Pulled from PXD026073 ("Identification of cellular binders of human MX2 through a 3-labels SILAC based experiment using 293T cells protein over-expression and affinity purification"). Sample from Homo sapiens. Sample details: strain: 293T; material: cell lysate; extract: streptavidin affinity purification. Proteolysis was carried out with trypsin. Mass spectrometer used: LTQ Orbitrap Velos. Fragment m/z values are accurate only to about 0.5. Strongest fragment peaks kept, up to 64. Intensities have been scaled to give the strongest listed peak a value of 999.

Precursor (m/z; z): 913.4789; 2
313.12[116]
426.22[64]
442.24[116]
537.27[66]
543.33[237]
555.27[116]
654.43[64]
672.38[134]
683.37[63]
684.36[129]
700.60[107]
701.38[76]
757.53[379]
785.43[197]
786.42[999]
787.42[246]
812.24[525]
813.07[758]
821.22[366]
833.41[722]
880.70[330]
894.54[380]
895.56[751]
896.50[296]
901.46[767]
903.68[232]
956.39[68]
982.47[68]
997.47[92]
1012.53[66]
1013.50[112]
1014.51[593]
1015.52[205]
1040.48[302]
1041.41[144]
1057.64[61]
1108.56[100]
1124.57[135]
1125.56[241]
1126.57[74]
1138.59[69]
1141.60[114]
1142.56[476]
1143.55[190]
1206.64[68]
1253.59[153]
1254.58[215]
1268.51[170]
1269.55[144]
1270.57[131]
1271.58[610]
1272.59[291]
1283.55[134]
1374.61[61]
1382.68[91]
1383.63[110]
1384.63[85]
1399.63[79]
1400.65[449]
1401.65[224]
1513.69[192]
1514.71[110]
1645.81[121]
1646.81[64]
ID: IAQLEEQLDNETK[+4.0251]ER[+6.0201]
Conf.: 99%
Modifications: a SILAC label on K13 and a heavy SILAC label on R15
Formula: C69[13C]6H122[2H]4N22O30
Mass error: -1.6 ppm
Cleavages seen: 12 of 14
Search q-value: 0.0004
From protein: Myosin-9 (MYH9, P35579)
Measured neutral mass: 1824.943 Da
Peaks accounted for: 313.12 b3 | 426.22 b4 | 442.24 y3 | 537.27 b5-H2O | 543.33 y4 | 555.27 b5 | 654.43 y5-H2O | 672.38 y5 | 684.36 b6 | 757.53 y12^2+ | 786.42 y6 | 787.42 y6 isotope | 812.24 b7 | 821.22 y13^2+ | 901.46 y7 | 997.47 y8-NH3 | 1012.53 a9 | 1014.51 y8 | 1015.52 y8 isotope | 1040.48 b9 | 1041.41 b9 isotope | 1124.57 y9-H2O | 1125.56 y9-NH3 | 1142.56 y9 | 1143.55 y9 isotope | 1253.59 y10-H2O | 1254.58 y10-NH3 | 1271.58 y10 | 1272.59 y10 isotope | 1283.55 b11 | 1382.68 y11-H2O | 1383.63 y11-NH3 | 1384.63 b12 | 1400.65 y11 | 1401.65 y11 isotope | 1513.69 y12 | 1514.71 y12 isotope | 1645.81 b14 | 1646.81 b14 isotope